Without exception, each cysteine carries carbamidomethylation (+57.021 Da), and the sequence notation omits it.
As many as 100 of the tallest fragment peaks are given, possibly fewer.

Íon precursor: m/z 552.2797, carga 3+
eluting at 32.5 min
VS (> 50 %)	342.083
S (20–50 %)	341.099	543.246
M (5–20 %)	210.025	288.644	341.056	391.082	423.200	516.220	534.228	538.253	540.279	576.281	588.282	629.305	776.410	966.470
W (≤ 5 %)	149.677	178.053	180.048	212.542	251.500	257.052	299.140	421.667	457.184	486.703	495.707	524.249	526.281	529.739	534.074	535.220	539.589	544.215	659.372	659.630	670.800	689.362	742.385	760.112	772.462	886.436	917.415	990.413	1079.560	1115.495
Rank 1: LDWDHSVIIPGM(+15.99)QK
How sure: low
Peaks accounted for: 576.281 = y5; 540.279 = b9^2; 288.644 = y5^2; 966.470 = b8; 1079.560 = b9; 689.362 = y6

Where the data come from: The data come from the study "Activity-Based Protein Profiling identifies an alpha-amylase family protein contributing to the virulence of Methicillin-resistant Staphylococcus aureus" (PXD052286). The specimen is from Staphylococcus aureus. Experimental condition: strain: USA300 JE2; material: cells; medium: tryptic soy agar with 100 mM MgCl2; time: 24 h growth; extract: streptavidin enrichment of probe-labelled proteins. For digestion, trypsin was used. Run on LTQ Orbitrap, fragmented with CID.